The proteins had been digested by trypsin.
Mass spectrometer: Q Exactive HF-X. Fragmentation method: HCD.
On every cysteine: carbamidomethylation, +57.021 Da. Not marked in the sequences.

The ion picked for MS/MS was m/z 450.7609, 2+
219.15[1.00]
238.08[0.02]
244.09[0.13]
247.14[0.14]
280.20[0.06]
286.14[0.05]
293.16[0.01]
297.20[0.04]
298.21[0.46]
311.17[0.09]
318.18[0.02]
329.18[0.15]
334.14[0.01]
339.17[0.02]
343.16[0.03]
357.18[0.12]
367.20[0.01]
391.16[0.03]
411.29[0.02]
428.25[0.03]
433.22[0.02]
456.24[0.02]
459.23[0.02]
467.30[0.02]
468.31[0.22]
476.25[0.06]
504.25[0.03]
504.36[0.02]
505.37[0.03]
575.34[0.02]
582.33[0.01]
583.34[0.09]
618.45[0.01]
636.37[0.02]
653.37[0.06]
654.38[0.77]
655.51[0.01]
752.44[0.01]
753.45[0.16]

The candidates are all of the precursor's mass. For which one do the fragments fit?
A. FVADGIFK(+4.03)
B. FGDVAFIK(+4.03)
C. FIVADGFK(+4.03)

FVADGIFK(+4.03) (A).

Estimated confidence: firm, 99%
Annotation: 219.15 is a2, 244.09 is int ADG, 247.14 is b2, 280.20 is y2-H2O, 286.14 is int VAD, 298.21 is y2, 318.18 is b3, 343.16 is int VADG, 357.18 is int ADGI, 411.29 is y3, 468.31 is y4, 583.34 is y5, 636.37 is y6-H2O, 654.38 is y6, 753.45 is y7